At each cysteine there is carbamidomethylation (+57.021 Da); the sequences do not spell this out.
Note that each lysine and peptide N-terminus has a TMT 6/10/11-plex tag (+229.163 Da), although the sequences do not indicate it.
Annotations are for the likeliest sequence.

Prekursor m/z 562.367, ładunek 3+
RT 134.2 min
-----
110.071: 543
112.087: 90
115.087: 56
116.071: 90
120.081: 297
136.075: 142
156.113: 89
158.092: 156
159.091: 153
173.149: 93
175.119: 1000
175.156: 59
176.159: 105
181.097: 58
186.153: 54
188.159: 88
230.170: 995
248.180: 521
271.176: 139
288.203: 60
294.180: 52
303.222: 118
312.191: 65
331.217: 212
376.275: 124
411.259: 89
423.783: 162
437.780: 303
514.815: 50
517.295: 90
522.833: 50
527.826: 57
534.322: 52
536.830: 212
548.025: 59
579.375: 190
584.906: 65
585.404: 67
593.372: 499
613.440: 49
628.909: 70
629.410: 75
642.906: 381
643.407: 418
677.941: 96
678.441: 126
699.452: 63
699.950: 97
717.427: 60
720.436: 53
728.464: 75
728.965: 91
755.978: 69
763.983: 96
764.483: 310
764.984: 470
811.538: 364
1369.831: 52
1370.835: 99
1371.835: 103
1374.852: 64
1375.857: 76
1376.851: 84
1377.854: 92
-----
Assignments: 112.087 imm R-NH3, 158.092 y1-NH3, 159.091 imm W, 175.119 y1, 230.170 intact tag, 271.176 y2-NH3, 288.203 y2, 294.180 internal PTL-H2O, 303.222 a1, 312.191 internal PTL, 331.217 b1, 411.259 internal PTLV, 437.780 b3²⁺, 517.295 b2, 527.826 b5-H2O²⁺, 536.830 b5²⁺, 584.906 y8²⁺, 585.404 y8²⁺+i, 593.372 b6²⁺, 613.440 y5, 642.906 b7²⁺, 643.407 b7²⁺+i, 677.941 y9²⁺, 678.441 y9²⁺+i, 699.452 b8²⁺, 699.950 b8²⁺+i, 811.538 y7
Best match: TWKPTLVILR [99%]
Mods: only the fixed ones
Calculated monoisotopic mass: 1684.0805 Da
Intensity explained: 55%
Backbone bonds with an ion: 8 of 9
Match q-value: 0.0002
Residues the ladder does not order: P4-T5

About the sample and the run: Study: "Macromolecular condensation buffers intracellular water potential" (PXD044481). Organism(s): Mus musculus. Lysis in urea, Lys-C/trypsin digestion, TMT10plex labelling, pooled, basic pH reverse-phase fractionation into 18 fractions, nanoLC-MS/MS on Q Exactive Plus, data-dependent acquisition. Conditions of this sample: material: primary lung fibroblasts; tmt channels: control, hypoosmotic, hyperosmotic, low temperature, high temperature (duplicates) mixed in one run. The protease used was trypsin. Ion dissociation was performed by HCD.